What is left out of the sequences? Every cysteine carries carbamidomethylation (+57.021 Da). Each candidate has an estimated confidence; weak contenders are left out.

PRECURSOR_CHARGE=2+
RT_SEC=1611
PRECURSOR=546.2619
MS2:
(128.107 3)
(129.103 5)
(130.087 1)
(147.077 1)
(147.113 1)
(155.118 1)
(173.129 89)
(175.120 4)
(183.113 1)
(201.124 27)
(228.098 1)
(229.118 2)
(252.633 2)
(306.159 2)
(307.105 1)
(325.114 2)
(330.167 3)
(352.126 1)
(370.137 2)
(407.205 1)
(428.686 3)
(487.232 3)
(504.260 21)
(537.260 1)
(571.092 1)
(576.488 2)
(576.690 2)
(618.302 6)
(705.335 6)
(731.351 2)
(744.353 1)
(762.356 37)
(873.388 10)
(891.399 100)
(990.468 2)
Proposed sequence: TVEGSNPTMR
How sure: 99%
Modified residues: none | Chemical formula: C43H74N14O17S | Monoisotopic mass: 1090.5077 Da | Mass error: +1.4 ppm | Share of listed intensity explained: 91% | From protein: Mitochondrial carrier protein SCaMC-3L (SLC25A41, Q8N5S1) | Taxon: Homo sapiens | Precursor neutral mass: 1090.509 Da
Explained peaks: 175.120 = y1 +R; 306.159 = y2 +M; 407.205 = y3 +T; 504.260 = y4 +P; 618.302 = y5 +N; 705.335 = y6 +S; 762.356 = y7 +G; 891.399 = y8 +E; 990.468 = y9 +V; 201.124 = b2 +TV; 330.167 = b3 +E; 487.232 = y4-NH3; 744.353 = y7-H2O; 873.388 = y8-H2O; 183.113 = b2-H2O; 173.129 = a2; 537.260 = parent-H2O++; 229.118 = internal VE

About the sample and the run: Material from Homo sapiens was analysed. Peptide fragmentation: HCD.